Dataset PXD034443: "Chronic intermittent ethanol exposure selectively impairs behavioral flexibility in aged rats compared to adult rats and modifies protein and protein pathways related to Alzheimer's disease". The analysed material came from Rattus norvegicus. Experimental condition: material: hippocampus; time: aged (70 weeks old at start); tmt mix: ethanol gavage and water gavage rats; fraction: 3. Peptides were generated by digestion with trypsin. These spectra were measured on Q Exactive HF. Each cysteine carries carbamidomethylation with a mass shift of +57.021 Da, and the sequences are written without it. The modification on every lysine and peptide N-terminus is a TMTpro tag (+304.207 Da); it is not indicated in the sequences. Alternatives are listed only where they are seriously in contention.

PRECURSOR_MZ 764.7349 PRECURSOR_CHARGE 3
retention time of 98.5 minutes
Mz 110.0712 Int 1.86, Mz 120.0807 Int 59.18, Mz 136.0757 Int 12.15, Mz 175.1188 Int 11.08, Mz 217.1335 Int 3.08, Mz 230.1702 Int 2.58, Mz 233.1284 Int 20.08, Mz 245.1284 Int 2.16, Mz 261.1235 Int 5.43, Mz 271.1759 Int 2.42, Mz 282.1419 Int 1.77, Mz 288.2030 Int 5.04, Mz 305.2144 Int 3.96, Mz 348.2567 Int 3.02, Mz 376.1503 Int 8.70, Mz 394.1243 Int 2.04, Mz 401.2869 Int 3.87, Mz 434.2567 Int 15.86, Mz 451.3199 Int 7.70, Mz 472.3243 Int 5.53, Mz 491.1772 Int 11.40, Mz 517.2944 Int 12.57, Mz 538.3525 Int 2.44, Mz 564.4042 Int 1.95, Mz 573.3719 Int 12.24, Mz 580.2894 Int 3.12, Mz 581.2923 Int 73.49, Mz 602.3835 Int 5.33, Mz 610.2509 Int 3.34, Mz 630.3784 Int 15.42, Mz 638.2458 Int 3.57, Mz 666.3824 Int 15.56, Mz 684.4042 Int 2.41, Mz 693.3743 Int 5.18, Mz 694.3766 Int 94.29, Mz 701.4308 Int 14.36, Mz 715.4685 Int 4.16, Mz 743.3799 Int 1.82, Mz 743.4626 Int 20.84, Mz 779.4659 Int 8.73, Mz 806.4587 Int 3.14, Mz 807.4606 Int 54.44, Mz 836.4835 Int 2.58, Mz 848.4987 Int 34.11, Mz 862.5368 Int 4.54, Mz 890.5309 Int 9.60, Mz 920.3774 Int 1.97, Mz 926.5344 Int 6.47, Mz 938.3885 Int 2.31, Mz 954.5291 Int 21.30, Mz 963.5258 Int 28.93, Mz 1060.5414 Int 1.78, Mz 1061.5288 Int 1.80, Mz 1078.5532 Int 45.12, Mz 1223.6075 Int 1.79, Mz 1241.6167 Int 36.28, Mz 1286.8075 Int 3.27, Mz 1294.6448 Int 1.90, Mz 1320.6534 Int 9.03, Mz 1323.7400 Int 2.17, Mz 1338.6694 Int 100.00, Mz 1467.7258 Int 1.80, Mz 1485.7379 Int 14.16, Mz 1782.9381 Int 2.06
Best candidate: EM(ox)LLFPYDDFQTAILR (confidence 99%)
PTMs: oxidation on M2
Formula: C100[13C]7H163N21[15N]2O30S
Intensity explained: 92%
Bonds covered: 15 of 15
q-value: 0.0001
Taxon: Rattus norvegicus
Precursor neutral mass: 2291.183 Da
Order taken from the database: none
Peak annotations:
| m/z | ion |
|---|---|
| 120.0807 | imm F |
| 136.0757 | imm Y |
| 175.1188 | y1 |
| 217.1335 | internal-FP-CO |
| 233.1284 | internal-PY-CO |
| 245.1284 | internal-FP |
| 261.1235 | internal-PY |
| 271.1759 | y2-NH3 |
| 288.2030 | y2 |
| 305.2144 | intact tag |
| 376.1503 | internal-PYD |
| 394.1243 | internal-YDD |
| 401.2869 | y3 |
| 434.2567 | b1 |
| 472.3243 | y4 |
| 491.1772 | internal-PYDD |
| 517.2944 | b2-CH4SO |
| 573.3719 | y5 |
| 581.2923 | b2 |
| 630.3784 | b3-CH4SO |
| 638.2458 | internal-PYDDF |
| 666.3824 | a3 |
| 684.4042 | y6-NH3 |
| 694.3766 | b3 |
| 701.4308 | y6 |
| 743.4626 | b4-CH4SO |
| 779.4659 | a4 |
| 807.4606 | b4 |
| 848.4987 | y7 |
| 890.5309 | b5-CH4SO |
| 926.5344 | a5 |
| 954.5291 | b5 |
| 963.5258 | y8 |
| 1060.5414 | y9-H2O |
| 1061.5288 | y9-NH3 |
| 1078.5532 | y9 |
| 1223.6075 | y10-H2O |
| 1241.6167 | y10 |
| 1320.6534 | y11-H2O |
| 1338.6694 | y11 |
| 1467.7258 | y12-H2O |
| 1485.7379 | y12 |